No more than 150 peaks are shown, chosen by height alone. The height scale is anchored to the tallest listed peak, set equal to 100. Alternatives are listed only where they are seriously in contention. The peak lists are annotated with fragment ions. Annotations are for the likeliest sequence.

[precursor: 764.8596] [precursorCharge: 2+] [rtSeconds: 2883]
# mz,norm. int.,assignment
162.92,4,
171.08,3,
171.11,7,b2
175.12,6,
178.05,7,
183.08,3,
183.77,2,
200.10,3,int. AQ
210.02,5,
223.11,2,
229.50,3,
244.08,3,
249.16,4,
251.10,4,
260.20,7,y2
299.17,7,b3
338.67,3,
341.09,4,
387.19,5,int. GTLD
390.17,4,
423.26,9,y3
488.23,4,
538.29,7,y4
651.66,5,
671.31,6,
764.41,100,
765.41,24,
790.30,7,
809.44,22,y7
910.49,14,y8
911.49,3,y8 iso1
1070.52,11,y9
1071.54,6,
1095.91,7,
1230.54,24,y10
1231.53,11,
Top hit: VAQC[+57.0215]C[+57.0215]TGTLDYIK (confidence 99%)
Error: -1.0 ppm; Intensity explained: 34%; Bond coverage: 8 of 12; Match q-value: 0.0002

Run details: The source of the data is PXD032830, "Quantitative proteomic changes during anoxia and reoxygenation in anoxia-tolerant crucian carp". Sample conditions: organism: Carassius carassius. Digestion: trypsin. Instrument = Q Exactive.